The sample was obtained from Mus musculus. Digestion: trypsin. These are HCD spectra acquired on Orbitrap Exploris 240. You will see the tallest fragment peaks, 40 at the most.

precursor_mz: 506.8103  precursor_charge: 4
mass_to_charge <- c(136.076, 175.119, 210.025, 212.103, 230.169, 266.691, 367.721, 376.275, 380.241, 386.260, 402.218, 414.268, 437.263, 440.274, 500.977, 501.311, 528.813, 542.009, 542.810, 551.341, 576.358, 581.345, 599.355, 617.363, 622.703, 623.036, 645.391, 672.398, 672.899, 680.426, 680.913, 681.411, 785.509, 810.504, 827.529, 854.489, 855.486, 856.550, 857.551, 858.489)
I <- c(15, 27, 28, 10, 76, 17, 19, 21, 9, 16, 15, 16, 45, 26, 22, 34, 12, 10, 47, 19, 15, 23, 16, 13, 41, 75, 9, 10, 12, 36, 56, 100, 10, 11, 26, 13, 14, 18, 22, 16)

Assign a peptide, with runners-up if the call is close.
[TMT6plex]-GDK[TMT6plex]NPNIPK[TMT6plex]PTR
How sure: 99%

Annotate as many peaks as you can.
y1 at 175.119; y5 at 827.529; y5^2 at 414.268; y8^2 at 576.358; b2 at 402.218; b3^2 at 380.241; b4^2 at 437.263; b6^2 at 542.810; b7^2 at 599.355; b9^3 at 551.341; y5-NH3 at 810.504; tag ion at 230.169

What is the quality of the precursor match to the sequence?
The expected m/z is 506.8109, making the error -1.3 ppm.

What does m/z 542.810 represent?
m/z 542.810: b6^2, the first 6 residues (GDKNPN), charge 2+.

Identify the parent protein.
Carnitine O-palmitoyltransferase 1, liver isoform (Cpt1a, P97742), residues 506 to 517.

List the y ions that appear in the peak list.
y1, y5 and y8.